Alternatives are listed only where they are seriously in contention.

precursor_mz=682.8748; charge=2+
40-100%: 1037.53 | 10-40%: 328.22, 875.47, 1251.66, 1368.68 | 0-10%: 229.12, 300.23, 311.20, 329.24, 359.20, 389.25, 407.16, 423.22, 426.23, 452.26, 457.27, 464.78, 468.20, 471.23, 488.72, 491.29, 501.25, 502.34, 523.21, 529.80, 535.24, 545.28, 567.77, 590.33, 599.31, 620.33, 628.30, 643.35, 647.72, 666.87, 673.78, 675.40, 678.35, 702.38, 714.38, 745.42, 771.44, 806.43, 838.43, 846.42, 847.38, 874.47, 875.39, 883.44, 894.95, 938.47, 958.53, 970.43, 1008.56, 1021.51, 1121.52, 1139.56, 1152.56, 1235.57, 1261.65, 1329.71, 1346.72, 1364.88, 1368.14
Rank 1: LK[+86.0368]YENELTLR, probability 90%
Chemical formula: C61H101N15O20 | Calculated mass: 1363.7347 Da | Precursor error: +0.2 ppm | Bond coverage: 6 of 9 | Order not shown by the fragments: N5-E6, T8-R10
Fragment matches:
a2 300.23
b2 328.22
y3 389.25
internal YEN 407.16
b3 491.29
y4 502.34
b4 620.33
y6 745.42
y7 874.47
y8 1037.53
y9 1251.66

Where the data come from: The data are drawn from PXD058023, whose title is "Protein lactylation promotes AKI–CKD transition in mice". The biological source of the sample is Mus musculus. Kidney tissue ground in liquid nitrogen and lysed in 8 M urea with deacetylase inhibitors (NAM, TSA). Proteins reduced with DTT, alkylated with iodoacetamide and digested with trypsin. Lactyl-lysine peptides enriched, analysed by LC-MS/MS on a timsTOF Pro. Experimental condition: material: kidney. Cleavage enzyme: trypsin. Instrument | timsTOF Pro. The software merged each recognised isotope cluster into one peak at charge 1.